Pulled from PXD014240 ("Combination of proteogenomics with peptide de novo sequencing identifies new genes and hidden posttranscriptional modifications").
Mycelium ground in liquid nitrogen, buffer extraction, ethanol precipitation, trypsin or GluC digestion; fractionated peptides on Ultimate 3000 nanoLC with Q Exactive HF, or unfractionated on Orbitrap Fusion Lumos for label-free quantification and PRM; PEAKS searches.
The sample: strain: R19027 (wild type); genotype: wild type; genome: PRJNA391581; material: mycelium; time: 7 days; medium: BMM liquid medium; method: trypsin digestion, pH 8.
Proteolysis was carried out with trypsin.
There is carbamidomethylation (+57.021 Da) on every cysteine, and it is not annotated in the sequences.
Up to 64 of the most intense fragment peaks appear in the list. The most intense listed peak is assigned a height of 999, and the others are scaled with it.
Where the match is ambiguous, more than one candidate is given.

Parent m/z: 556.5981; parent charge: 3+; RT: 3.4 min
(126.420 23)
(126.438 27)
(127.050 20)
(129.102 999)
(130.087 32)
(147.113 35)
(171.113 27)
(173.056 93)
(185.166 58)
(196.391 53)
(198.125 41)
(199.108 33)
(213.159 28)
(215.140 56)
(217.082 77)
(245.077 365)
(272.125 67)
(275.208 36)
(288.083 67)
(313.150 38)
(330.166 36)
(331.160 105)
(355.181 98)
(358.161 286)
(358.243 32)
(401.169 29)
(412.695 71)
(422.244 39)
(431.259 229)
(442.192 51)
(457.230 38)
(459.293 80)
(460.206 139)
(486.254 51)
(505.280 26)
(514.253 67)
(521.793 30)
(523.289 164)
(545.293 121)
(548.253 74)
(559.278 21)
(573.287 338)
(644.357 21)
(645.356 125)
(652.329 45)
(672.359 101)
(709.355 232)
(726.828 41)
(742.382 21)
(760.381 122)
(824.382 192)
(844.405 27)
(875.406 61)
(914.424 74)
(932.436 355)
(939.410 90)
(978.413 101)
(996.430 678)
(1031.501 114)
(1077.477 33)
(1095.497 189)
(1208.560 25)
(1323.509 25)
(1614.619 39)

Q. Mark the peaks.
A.
y(1): 147.113
y(2): 275.208
y(3): 422.244
y(4): 523.289
y(5): 652.329
y(6): 709.355
y(6)++: 355.181
y(7): 824.382
y(7)++: 412.695
y(8): 939.410
y(9): 996.430
y(10): 1095.497
y(10)++: 548.253
y(13)++: 726.828
b(3): 331.160
b(4): 460.206
b(5): 573.287
b(6): 672.359
b(8): 844.405
y(1)-H2O: 129.102
y(1)-NH3: 130.087
y(3)-CH4SO: 358.243
y(4)-CH4SO: 459.293
y(4)-H2O: 505.280
y(6)-CH4SO: 645.356
y(7)-CH4SO: 760.381
y(8)-CH4SO: 875.406
y(9)-CH4SO: 932.436
y(9)-H2O: 978.413
y(10)-CH4SO: 1031.501
y(10)-H2O: 1077.477
b(2)-H2O: 198.125
b(2)-NH3: 199.108
b(3)-H2O: 313.150
b(4)-H2O: 442.192
a(5): 545.293
a(6): 644.357
internal-GD: 173.056
internal-IV-CO: 185.166
internal-IV: 213.159
internal-DE-CO: 217.082
internal-DE: 245.077
internal-VGD: 272.125
internal-GDD: 288.083
internal-DEI: 358.161
internal-DEIV: 457.230
internal-KDEI: 486.254

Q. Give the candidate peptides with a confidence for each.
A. SKDEIVGDDGETM[Oxidation]KK
Probability correct: 0.99
Next best: none

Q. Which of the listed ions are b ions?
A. b3, b4, b5, b6 and b8.

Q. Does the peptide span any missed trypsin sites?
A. Cleavage was missed after K2 and K14, for a total of 2.

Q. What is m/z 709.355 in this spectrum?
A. m/z 709.355: y(6), the last 6 residues (GETMKK), charge 1+.